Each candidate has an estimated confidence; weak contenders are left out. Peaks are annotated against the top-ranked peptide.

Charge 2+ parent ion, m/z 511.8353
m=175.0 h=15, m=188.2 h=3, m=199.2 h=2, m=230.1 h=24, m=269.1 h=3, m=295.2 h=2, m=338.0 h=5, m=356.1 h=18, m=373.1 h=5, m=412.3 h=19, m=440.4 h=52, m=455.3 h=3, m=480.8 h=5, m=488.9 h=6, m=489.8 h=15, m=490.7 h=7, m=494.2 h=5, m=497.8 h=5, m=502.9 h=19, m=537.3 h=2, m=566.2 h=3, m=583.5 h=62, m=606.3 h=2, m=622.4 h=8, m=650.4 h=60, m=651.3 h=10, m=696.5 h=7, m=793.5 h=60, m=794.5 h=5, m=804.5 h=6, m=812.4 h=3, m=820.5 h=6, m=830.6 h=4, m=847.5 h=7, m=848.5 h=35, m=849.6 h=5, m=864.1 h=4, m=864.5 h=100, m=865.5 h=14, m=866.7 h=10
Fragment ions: y1 (175.0), y3 (373.1), y5 (583.5), y6 (696.5), b2 (440.4), b3 (537.3), b4 (650.4), b6 (848.5), y3-NH3 (356.1), y5-NH3 (566.2), b6-H2O (830.6), a2 (412.3), a4 (622.4), a6 (820.5), prec-H2O++ (502.9), b4 13C (651.3), b6 13C (849.6)
Interpretation: (+229.16)-PIPLPTR 0.98
PTMs: a TMT 6/10/11-plex tag on the N-terminus
Elemental formula: C45[13C]4H84N11[15N]O11
Monoisotopic mass: 1021.6487 Da
Share of listed intensity explained: 53%
Cleavages seen: 5 of 6
Termini: one end was not made by the enzyme
Stretches of unproven order: P5-T6

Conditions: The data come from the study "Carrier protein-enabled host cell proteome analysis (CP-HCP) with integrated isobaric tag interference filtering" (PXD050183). Source organism: Escherichia coli. Recorded for this sample: strain: DH5-alpha; material: cell lysate digest; medium: LB broth. The protease used was trypsin. Setup: Orbitrap Fusion, CID. Fragment tolerance: 0.5 m/z.